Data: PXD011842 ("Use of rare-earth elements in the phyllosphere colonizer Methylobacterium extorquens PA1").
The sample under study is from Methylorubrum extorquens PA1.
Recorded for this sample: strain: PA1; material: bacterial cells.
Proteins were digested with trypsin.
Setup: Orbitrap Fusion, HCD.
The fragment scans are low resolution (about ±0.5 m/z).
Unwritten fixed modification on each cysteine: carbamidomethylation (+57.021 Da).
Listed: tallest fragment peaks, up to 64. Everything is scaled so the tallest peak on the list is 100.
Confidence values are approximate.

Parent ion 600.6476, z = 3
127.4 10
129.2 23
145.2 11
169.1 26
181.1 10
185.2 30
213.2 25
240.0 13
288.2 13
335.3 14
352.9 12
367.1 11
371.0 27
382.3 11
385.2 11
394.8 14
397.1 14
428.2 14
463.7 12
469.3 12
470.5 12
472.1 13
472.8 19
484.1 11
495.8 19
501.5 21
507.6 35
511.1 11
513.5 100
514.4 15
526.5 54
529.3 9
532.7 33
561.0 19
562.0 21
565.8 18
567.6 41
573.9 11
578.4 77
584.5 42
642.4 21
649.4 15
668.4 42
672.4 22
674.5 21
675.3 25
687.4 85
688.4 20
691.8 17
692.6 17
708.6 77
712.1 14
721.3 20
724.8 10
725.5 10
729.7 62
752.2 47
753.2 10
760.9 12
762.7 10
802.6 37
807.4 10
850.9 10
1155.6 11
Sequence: VPTSPYPDQKPGTSGLR (0.99)
Molecular formula: C79H126N22O26
Precursor mass error: -0.2 ppm
Explained intensity: 32%
Measured neutral mass: 1798.921 Da
Residues whose order the peaks leave open: P5-Y6, P7-D8, Q9-K10, P11-G15, L16-R17
Fragment assignments:
  687.4 y7
  708.6 y13(2+)
  578.4 y11(2+)
  752.2 y14(2+)
  567.6 y16(3+)
  802.6 y15(2+)
  169.1 a2
  688.4 y7+i
  472.1 y9(2+)
  288.2 y2
  1155.6 y11
  367.1 b4-H2O
  385.2 b4
  850.9 y16(2+)